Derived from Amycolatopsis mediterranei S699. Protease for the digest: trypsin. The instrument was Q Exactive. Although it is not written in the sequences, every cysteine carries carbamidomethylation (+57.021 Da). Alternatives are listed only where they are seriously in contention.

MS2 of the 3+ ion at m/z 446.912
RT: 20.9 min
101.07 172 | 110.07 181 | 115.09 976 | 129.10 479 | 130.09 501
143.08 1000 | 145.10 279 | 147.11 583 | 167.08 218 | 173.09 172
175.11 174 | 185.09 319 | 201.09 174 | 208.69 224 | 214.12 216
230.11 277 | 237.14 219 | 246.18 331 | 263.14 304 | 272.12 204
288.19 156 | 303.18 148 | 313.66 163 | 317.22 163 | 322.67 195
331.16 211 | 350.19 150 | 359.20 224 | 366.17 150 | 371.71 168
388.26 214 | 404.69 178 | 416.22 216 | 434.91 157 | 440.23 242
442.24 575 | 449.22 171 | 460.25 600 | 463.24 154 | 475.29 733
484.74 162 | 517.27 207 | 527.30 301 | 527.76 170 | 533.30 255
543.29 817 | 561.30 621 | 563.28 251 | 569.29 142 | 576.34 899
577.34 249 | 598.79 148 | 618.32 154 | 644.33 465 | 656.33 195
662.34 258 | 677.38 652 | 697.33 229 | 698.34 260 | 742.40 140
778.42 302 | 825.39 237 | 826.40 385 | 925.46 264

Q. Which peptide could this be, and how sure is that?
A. RTTTTTTTSAAVK (confident, 99%)

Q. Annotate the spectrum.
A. 147.11 (y1) | 246.18 (y2) | 317.22 (y3) | 388.26 (y4) | 475.29 (y5) | 576.34 (y6) | 677.38 (y7) | 778.42 (y8) | 359.20 (b3) | 460.25 (b4) | 561.30 (b5) | 662.34 (b6) | 129.10 (y1-H2O) | 130.09 (y1-NH3) | 442.24 (b4-H2O) | 543.29 (b5-H2O) | 644.33 (b6-H2O) | 322.67 (b6-H2O^2+) | 533.30 (a5) | 230.11 (int SAA) | 331.16 (int TSAA)
Likely also present: AAAAEVQEQHQR/3 at m/z 446.56, with 143.08 (b2) | 214.12 (b3) | 303.18 (y2) | 440.23 (y3) | 697.33 (y5) | 825.39 (y6)